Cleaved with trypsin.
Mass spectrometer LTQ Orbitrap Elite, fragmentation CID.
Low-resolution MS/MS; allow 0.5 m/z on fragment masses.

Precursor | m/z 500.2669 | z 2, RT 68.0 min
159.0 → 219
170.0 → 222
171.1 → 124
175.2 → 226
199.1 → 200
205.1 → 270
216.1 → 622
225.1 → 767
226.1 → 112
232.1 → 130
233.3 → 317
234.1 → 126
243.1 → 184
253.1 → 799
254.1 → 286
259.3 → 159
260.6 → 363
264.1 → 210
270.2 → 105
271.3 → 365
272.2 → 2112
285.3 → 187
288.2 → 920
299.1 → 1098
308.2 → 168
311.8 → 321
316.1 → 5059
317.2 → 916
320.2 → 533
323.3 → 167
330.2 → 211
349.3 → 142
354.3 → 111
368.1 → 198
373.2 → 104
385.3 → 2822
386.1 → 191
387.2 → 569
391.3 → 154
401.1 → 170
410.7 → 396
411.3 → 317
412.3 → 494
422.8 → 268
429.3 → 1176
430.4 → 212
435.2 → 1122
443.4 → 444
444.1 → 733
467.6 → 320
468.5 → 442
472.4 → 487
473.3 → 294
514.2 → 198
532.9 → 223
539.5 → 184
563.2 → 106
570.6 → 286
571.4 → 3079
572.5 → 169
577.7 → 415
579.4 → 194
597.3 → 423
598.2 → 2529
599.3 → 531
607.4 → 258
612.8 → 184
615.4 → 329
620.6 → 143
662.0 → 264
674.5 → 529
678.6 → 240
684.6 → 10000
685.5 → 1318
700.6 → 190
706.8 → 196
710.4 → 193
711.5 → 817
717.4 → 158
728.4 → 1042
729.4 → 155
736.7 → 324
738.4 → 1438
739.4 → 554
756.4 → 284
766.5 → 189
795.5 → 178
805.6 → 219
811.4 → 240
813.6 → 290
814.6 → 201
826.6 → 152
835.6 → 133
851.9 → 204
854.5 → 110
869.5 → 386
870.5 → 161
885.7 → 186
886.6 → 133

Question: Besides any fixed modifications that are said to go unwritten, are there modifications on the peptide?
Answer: None to report.

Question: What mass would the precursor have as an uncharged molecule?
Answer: The expression (m/z − 1.00728) × 2 evaluates to 998.519 Da.

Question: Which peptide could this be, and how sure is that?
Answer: WELLGEPR
Probability: 99%

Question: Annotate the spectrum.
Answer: 175.2: y1; 272.2: y2; 571.4: y5; 684.6: y6; 813.6: y7; 316.1: b2; 429.3: b3; 728.4: b6; 299.1: b2-NH3; 411.3: b3-H2O; 288.2: a2; 430.4: b3 iso1; 572.5: y5 iso1; 685.5: y6 iso1; 729.4: b6 iso1

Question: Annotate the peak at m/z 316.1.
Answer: m/z 316.1 corresponds to b2, i.e. the first 2 residues (WE), charge 1+.

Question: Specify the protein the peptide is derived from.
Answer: Probable G-protein coupled receptor 150 (GPR150, Q8NGU9), residues 107 to 114.

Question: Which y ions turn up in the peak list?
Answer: y1, y2, y5, y6 and y7.

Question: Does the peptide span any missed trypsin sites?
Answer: The peptide contains none.